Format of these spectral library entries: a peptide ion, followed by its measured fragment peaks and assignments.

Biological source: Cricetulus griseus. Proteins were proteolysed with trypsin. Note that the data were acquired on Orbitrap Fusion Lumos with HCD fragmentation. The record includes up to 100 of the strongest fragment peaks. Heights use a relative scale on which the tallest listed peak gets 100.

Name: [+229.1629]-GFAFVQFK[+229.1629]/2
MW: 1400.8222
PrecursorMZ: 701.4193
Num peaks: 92
120.081 6 imm(F)
132.081 3
134.461 2
139.573 2
140.856 2
154.107 3
154.257 2
155.126 4
159.076 2
159.092 33
164.042 2
170.060 3
170.505 2
171.112 2
173.150 7
173.155 2
175.119 4
175.156 3
178.258 49
178.265 24
183.149 6
186.153 9
187.087 2
188.159 7
198.087 5
199.071 12
211.144 5
216.098 3
222.157 2
224.212 2
230.170 100 whole tag
248.181 12
254.078 3
259.197 6 a1
276.134 6 int(QF)
287.192 23 b1
298.119 5
315.260 3
331.217 3
333.216 5
361.212 14
369.225 3
376.276 39 y1
385.152 3
406.265 23 a2
434.260 37 b2
446.241 3 int(AFVQ)
447.311 3
475.346 3
477.302 13 a3
504.292 3
505.298 54 b3
523.345 36 y2
534.670 3
567.625 3
571.348 10
573.346 4
586.838 3
596.351 3
624.371 25 a4
633.393 6 y3-H2O
634.378 11 y3-NH3
643.424 4
651.403 38 y3
652.366 83 b4
670.415 6
671.420 6
723.440 14 a5
727.438 12
728.441 16
750.471 22 y4
751.434 45 b5
768.461 8
822.735 3
840.525 3
842.524 5
851.500 11 a6
879.493 39 b6
897.540 19 y5
899.543 7
968.577 11 y6
982.584 5
998.569 6 a7
1000.593 4
1026.561 10 b7
1115.645 4 y7
1172.668 11
1229.683 4
1243.704 16
1244.710 20
1246.725 21
1247.713 46
Confidence: high

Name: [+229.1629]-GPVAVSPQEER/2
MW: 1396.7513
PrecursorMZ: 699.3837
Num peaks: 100
137.847 3
138.070 2
156.123 1
158.092 5 y1-NH3
169.134 5 int(PV-CO)
173.150 2
175.119 28 y1
176.160 3
178.260 16
185.092 2 int(SP)
186.153 3
188.160 5
197.128 3 int(PV)
198.124 2 int(PQ-CO)
226.119 13 int(PQ)
230.170 42 whole tag
241.082 2
248.181 5
258.109 1 int(QE)
259.197 11 a1
268.166 5 int(PVA)
269.125 3
287.135 5 y2-NH3
287.192 24 b1
304.162 28 y2
313.151 2 int(SPQ)
355.162 10 int(PQE)
361.724 2
370.729 2
376.276 2
384.245 3 b2
397.221 2
398.167 2
416.177 2 y3-NH3
433.204 2 y3
442.193 3 int(SPQE)
455.318 16 a3
457.301 2
466.242 1
467.179 1
473.327 2
483.313 21 b3
484.204 6 int(PQEE)
492.318 2
492.820 3
496.291 1
501.231 1
514.342 1
526.356 8 a4
527.837 2
528.339 3
544.237 1 y4-NH3
554.350 48 b4
563.858 2
565.312 1
571.238 2
583.321 1
587.428 1
598.283 4
606.251 2
623.279 2
624.262 4
625.424 7 a5
635.392 1
641.289 15 y5-NH3
653.419 35 b5
658.316 15 y5
684.378 2
685.316 2
690.378 3 parent-H2O++
696.462 3
710.309 1
710.441 2
712.456 6 a6
722.440 7 b6-H2O
727.336 1 y6-H2O
728.321 7 y6-NH3
740.451 41 b6
745.348 14 y6
844.416 13 y7
854.530 1
915.453 19 y8
937.474 1
937.567 3 a8
965.561 6 b8
1014.522 6 y9
1066.521 1
1066.612 3 a9
1094.606 7 b9
1111.575 27 y10
1150.585 1
1168.596 26
1195.651 1
1210.618 3
1212.630 2
1222.611 10
1224.632 2
1225.617 7
1240.630 100
1242.643 62
Confidence: high

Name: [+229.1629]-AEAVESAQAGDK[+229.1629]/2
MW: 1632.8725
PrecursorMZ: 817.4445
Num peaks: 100
147.188 3
147.197 2
147.205 3
147.225 3
147.234 4
147.243 7
147.253 11
147.263 18
147.271 24
147.282 14
147.292 9
147.301 4
147.310 4
147.319 3
147.327 3
147.356 2
173.150 5
175.156 3
176.159 3
178.259 29
178.265 12
186.153 4
188.160 5
201.087 2 int(EA)
216.028 2
218.150 3
230.170 100 whole tag
248.181 4
273.212 19 a1
275.815 2
287.135 2 int(SAQ)
294.952 4
301.207 23 b1
302.311 2
313.244 3
330.270 4
376.276 62 y1
390.578 2
402.255 17 a2
430.250 58 b2
465.244 2
473.292 13 a3
491.304 8 y2
501.287 49 b3
512.580 2
548.324 21 y3
572.360 10 a4
591.120 2
600.355 25 b4
619.361 21 y4
658.458 7
659.838 2
701.402 5 a5
729.398 33 b5
747.419 7 y5
748.422 10
751.375 4
789.439 5
798.419 4 b6-H2O
799.420 5
805.368 3
808.940 7
859.470 2 a7
869.458 3 b7-H2O
870.458 9
887.469 9 b7
888.471 15 y7-NH3
904.496 5
905.491 24 y7
987.530 4 a8
988.539 4 a8 isotope
1015.524 11 b8
1016.527 20 y8-H2O
1034.532 9 y8
1035.533 15
1086.562 5 b9
1087.564 10
1133.600 5 y9
1134.601 11
1143.582 4 b10
1204.640 6 y10
1205.641 13
1258.612 6 b11
1259.615 24
1276.842 2
1277.623 3
1334.682 10
1352.789 2
1405.719 10
1449.742 3
1459.737 3
1460.727 4
1462.742 7
1463.098 3
1475.746 3
1476.757 22
1478.758 13
1479.764 14
1480.764 32
1611.273 3
Confidence: high

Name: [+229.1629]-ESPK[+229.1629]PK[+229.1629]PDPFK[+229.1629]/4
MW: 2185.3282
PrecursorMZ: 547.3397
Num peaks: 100
155.126 1
156.123 1
173.150 2
175.119 2
175.156 2
176.160 2
178.260 4
186.153 2
188.160 2
226.663 2
230.170 36 whole tag
240.660 2
248.181 26
262.151 15
315.260 3
331.219 4 a1
337.540 2
343.255 4
359.214 5 b1
376.277 20 y1
377.179 3
379.741 4
386.261 3
393.234 2
423.240 2
423.574 2
436.784 3
442.962 3
446.245 5 b2
450.781 6 b4++
452.294 6 b6+++
455.318 3
460.261 2
464.273 1
466.278 2
480.314 4
490.321 2
492.206 6
498.993 7
505.806 4
508.325 1
512.984 1
515.340 4
522.653 3
522.988 100 b8+++
531.299 2
538.323 1
542.352 1 int(SPK[+229.1629])
560.325 1
561.359 4
563.358 2
569.836 2
586.881 1
591.274 2
599.375 2
599.876 3
600.879 4
602.387 1 y3-H2O
604.875 5
610.049 1 y10+++
619.395 2
620.397 77 y3
620.861 1
634.357 2
634.396 2
636.379 1
643.898 2 y7++
662.044 2
667.399 6 int(PK[+229.1629]PD)
669.396 4
670.926 2
676.391 3
676.740 4
677.076 6
677.409 9
701.422 5
704.914 10
705.415 17
706.918 25
708.731 2
714.910 1
718.381 2
742.430 1
743.434 2
746.438 2
751.406 1
763.436 3
783.978 4 b8++
832.478 5 y5
864.487 3
935.524 3
936.523 19
937.049 2
938.535 14
940.056 2
1250.695 2
1252.697 3
1254.698 2
1256.714 2
1258.710 4
Confidence: fairly high

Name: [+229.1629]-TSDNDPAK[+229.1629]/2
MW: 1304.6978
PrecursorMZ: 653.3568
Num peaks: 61
155.126 1
173.150 4
175.156 3
178.257 2
178.263 6
186.153 2
188.160 3
222.157 1
230.170 39 whole tag
248.181 3
287.192 3
303.223 8 a1
331.218 10 b1
361.027 1
376.276 24 y1
386.240 2
388.241 2
389.251 1
390.249 3
418.250 4 b2
435.277 2
436.261 2
447.313 6 y2
457.297 2
461.292 2
526.355 2 y3-H2O
533.277 27 b3
543.364 1
544.366 100 y3
550.304 1
570.033 3
619.323 2 a4
631.343 2
644.351 3 parent-H2O++
644.844 4 parent-NH3++
647.320 8 b4
659.393 4 y4
664.346 1
690.362 7
718.320 2
744.336 5 b5-H2O
745.321 2 b5-NH3
756.409 1 y5-NH3
762.347 83 b5
771.420 1
773.435 8 y5
775.483 2
776.987 1
859.401 1 b6
888.463 2 y6
902.443 3 a7
930.436 5 b7
948.447 2
975.495 6 y7
1076.542 5
1130.559 2
1131.561 3
1133.567 5
1147.579 10
1149.580 9
1151.586 18
Confidence: high